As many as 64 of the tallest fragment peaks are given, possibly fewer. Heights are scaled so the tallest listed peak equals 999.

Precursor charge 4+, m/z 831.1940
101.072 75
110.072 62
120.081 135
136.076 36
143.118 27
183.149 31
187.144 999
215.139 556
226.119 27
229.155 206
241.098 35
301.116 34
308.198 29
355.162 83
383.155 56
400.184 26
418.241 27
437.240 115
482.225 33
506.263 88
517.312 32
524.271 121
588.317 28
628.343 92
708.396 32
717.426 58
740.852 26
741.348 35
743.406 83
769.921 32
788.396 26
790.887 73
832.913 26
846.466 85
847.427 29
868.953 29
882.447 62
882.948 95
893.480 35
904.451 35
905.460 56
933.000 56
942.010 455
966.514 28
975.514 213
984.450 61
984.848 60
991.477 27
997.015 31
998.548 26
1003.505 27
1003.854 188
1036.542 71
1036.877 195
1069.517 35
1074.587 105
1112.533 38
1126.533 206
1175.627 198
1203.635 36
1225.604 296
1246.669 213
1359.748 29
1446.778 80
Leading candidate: TLVGGPEYVHC[Carbamidomethyl]LLPPLESLATVEETVVRDK
Reliability: 0.99
Monoisotopic mass: 3320.7326 Da; Precursor error: +4.3 ppm; Bond coverage: 16 of 29; Protein: Serine/threonine-protein phosphatase 2A 65 kDa regulatory subunit A alpha isoform (PPP2R1A, P30153); Protein's organism: Homo sapiens
What each peak is: imm H = 110.07, imm Y = 136.08, a2 = 187.14, b2 = 215.14, int LPP = 308.20, y3 = 418.24, int PPLE = 437.24, y4 = 517.31, int PPLES = 524.27, y10²⁺ = 588.32, y17³⁺ = 628.34, y6 = 717.43, y7 = 846.47, y16²⁺ = 893.48, y17-H2O²⁺ = 933.00, y17²⁺ = 942.01, y8 = 975.51, y18²⁺ = 998.55, y27³⁺ = 1003.51, y28³⁺ = 1036.54, y28³⁺+i = 1036.88, y9 = 1074.59, y10 = 1175.63, y21²⁺ = 1203.64, y11 = 1246.67, y12 = 1359.75, y13 = 1446.78

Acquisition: The biological source of the sample is Homo sapiens. Recorded for this sample: material: stimulated saliva; extract: LysC and trypsin digest; method: nano-LC C18 reversed phase, Q Exactive HF, top12 DDA HCD. Fragmentation | HCD.